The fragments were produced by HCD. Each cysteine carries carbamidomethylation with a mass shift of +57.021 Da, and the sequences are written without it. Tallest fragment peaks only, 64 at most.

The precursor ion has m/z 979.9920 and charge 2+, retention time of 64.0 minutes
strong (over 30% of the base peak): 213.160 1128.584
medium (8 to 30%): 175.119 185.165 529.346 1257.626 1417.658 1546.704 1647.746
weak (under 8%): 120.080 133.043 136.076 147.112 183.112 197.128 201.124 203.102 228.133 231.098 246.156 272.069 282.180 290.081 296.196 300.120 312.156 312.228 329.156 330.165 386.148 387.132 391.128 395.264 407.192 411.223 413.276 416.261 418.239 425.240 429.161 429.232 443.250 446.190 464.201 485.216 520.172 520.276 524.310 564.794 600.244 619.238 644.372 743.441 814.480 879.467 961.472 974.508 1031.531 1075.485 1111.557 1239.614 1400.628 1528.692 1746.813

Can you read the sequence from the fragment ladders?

Precursor (2+) at m/z 979.9920: neutral mass 1957.969 Da.

We read the y series from the C-terminus, starting from water plus a proton (19.018):
y1 175.119: +156.101 = R
y2 246.156: +71.037 = A
y4 416.261: +170.105 = a mass that would fit A + V, or G + L/I
y5 529.346: +113.085 = L/I
y6 644.372: +115.026 = D
y7 743.441: +99.069 = V
y8 814.480: +71.039 = A
y9 974.508: +160.028 = C(+57.02)
y10 1031.531: +57.023 = G
y11 1128.584: +97.053 = P
y12 1257.626: +129.042 = E
y13 1417.658: +160.032 = C(+57.02)
y14 1546.704: +129.046 = E
y15 1647.746: +101.042 = T
y16 1746.813: +99.067 = V
Remaining mass between the last y ion and MH+: 212.16 = a mass that would fit L/I + V

The b ions, taken from the N-terminus, build up from a proton (1.007):
b2 213.160: +212.153 = a mass that would fit L/I + V
b3 312.228: +99.068 = V
b4 413.276: +101.048 = T

Combined: [212.153 Da]VTECEPGCAVDL[170.105 Da]AR. These steps give only the mass of each gap. L stands for leucine or isoleucine, which have the same mass.

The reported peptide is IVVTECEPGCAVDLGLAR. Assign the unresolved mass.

IV weighs 212.152, for the gap of 212.153.
GL weighs 170.106, for the gap of 170.105.
Calculated mass 1957.960 Da; observed 1957.969 Da.

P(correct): 0.99
Annotation:
immonium C(cam) 133.043
y1 175.119
int(VT-H2O) 183.112
a2 185.165
int(VT) 201.124
int(TE-CO) 203.102
b2 213.160
int(TE) 231.098
y2 246.156
int(EC-H2O) 272.069
int(EC) 290.081
int(VTE-H2O) 312.156
b3 312.228
int(VTE) 330.165
int(PGCA) 386.148
int(CEP) 387.132
int(TEC) 391.128
b4-H2O 395.264
b4 413.276
y4 416.261
int(VVTE) 429.232
int(PGCAV) 485.216
int(TECE) 520.172
b5-H2O 524.310
y5 529.346
y11 2+ 564.794
int(PGCAVD) 600.244
y6 644.372
y7 743.441
y8 814.480
y9 974.508
y10 1031.531
y11-NH3 1111.557
y11 1128.584
y12-H2O 1239.614
y12 1257.626
y13-NH3 1400.628
y13 1417.658
y14-H2O 1528.692
y14 1546.704
y15 1647.746
y16 1746.813